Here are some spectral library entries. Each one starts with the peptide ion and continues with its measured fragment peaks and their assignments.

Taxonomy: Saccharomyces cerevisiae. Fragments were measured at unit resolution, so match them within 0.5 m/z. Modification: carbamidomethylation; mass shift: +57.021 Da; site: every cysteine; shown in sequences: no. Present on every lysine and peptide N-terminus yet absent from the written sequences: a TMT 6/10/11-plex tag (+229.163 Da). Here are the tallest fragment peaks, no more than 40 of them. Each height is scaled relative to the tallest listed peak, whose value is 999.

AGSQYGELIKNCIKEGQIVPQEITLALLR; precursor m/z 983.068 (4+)
577.57 49 y10^2
751.05 67
753.76 57
793.97 162 b15^3
799.55 59 y7
813.00 53
846.39 73
855.78 451 b17^3
884.01 130
887.48 33
890.71 32 b12^2
893.43 497 b18^3
914.50 40
917.51 112
920.67 82 b19-17^3 or b19-18^3
922.49 48 b7
926.53 999 b19^3
928.40 80 y8
946.96 41 b13^2
1035.42 32 b8
1044.47 68
1082.27 35
1109.88 41
1153.68 456 y10
1154.72 204 y10 iso1
1155.67 65
1177.29 49
1210.46 46
1234.31 49
1252.63 207 y11
1253.97 49
1258.07 394
1259.28 94
1282.69 44 b17^2
1310.54 54
1339.83 41
1365.82 35 y12
1389.14 159 b19^2
1391.49 50 y20^2
1550.79 33 y14
Match confidence: secure, 99%

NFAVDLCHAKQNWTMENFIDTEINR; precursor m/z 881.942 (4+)
582.07 125
620.15 282 b12^3
629.81 121 b9^2
632.54 263 y5
672.93 197
682.23 383
701.25 103
709.94 497
715.94 265
747.58 389 y6
748.61 164 y6 iso1
750.25 99
753.76 229
759.64 268
776.57 334 b5
777.66 143 b5 iso1
802.66 694
808.58 146
826.52 125
835.06 220 y13^2
840.85 999
860.50 387 y7
861.66 182 y7 iso1
889.77 604 b6
912.07 116
917.90 275
921.52 99
927.37 338
929.66 134
959.93 121
965.72 417
1007.55 131 y8
1008.81 134
1022.48 126 b13^2
1042.46 153
1050.94 115
1121.55 135 y9
1122.56 125
1135.19 150
1239.45 106
Match confidence: secure, 99%